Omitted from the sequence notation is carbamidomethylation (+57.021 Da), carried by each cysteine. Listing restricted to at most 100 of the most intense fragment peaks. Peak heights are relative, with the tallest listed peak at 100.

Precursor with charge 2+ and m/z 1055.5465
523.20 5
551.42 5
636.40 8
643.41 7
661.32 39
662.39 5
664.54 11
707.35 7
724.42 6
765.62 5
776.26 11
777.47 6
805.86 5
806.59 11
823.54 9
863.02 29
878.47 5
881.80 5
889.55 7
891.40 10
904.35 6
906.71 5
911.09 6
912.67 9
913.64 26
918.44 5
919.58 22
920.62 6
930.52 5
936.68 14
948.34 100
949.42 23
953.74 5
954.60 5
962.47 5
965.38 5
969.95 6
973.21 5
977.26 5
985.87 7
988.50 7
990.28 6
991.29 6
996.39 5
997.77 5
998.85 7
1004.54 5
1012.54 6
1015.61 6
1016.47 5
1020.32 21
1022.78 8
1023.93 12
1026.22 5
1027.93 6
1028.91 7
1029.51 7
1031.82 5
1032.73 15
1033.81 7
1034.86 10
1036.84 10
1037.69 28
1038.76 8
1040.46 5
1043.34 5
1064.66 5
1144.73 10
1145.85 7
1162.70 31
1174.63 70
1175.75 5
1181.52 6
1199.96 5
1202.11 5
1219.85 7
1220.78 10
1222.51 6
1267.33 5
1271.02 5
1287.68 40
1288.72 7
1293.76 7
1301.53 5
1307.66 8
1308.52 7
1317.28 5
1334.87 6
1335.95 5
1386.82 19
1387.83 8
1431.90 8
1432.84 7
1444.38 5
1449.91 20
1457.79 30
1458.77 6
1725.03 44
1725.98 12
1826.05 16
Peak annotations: 661.32 -> y6, 776.26 -> y7 +D, 891.40 -> y8 +D, 948.34 -> y9 +G, 1174.63 -> y11 +LI, 1287.68 -> y12 +I, 1386.82 -> y13 +V, 1457.79 -> y14 +A, 1725.03 -> y17 +PGL, 863.02 -> y17^2, 1826.05 -> y18 +T, 913.64 -> y18^2, 724.42 -> b8, 823.54 -> b9 +V, 936.68 -> b10 +I, 1162.70 -> b12 +LI, 1219.85 -> b13 +G, 1334.87 -> b14 +D, 1449.91 -> b15 +D, 643.41 -> y6-H2O, 930.52 -> y9-H2O, 523.20 -> b6-NH3, 636.40 -> b7-NH3, 707.35 -> b8-NH3, 806.59 -> b9-NH3, 919.58 -> b10-NH3, 1031.82 -> b11-H2O, 1032.73 -> b11-NH3, 1144.73 -> b12-H2O, 1431.90 -> b15-H2O, 662.39 -> y6 M+1, 920.62 -> b10-NH3 M+1, 949.42 -> y9 M+1, 1033.81 -> b11-NH3 M+1, 1175.75 -> y11 M+1, 1288.72 -> y12 M+1, 1335.95 -> b14 M+1, 1387.83 -> y13 M+1, 1458.77 -> y14 M+1, 1725.98 -> y17 M+1
First choice: QGVTPGLAVILIGDDPASHSY
Confidence in the match: 99%
Modified residues: none
Elemental formula: C94H148N24O31
Mass error: +2.0 ppm
Taxon: Bacillus subtilis
Observed mass: 2109.078 Da
Order taken from the database: Q1-V3, P5-L7, P16-Y21

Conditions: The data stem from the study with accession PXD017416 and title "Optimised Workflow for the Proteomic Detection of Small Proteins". The sample analysed here came from Bacillus subtilis subsp. subtilis str. 168. Sample details: strain: 168 trp+; material: cells (intracellular proteins); extract: Lys-C digest; method: LTQ Orbitrap Elite, CID. Fragment ions were generated by CID. Fragment tolerance: 0.5 m/z.